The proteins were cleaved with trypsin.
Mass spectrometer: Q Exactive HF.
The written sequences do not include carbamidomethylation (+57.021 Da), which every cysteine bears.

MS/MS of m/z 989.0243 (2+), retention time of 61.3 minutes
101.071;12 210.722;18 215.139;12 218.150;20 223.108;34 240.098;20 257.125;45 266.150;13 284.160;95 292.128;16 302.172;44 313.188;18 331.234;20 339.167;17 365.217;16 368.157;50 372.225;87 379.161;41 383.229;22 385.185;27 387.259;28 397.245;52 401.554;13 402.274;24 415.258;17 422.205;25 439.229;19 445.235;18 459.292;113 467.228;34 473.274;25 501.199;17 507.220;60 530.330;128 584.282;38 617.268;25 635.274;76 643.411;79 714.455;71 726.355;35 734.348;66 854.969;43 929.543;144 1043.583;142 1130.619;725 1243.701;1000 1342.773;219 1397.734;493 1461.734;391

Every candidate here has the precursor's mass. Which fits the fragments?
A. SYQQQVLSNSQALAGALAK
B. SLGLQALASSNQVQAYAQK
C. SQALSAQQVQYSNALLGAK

Candidate A, SYQQQVLSNSQALAGALAK.

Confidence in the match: near certain
Assignments:
y13 1243.701
y12 1130.619
y14 1342.773
y10 929.543
y11 1043.583
y6 530.330
y5 459.292
y7 643.411
b5 635.274
y8 714.455
b6 734.348
b4 507.220
internal-QQ 257.125
y17-H2O(2+) 854.969
b3 379.161
a2 223.108
internal-QQQ 385.185
b5-H2O 617.268
y4 402.274
y3 331.234
y2 218.150
internal-QAL 313.188
internal-YQ 292.128
Imm-Q 101.071
Probably mixed in: LSTIVPDTLAM(ox)ETLTPGAK/2 at m/z 987.53, with b3 302.172, y4 372.225, b4 415.258, y5 473.274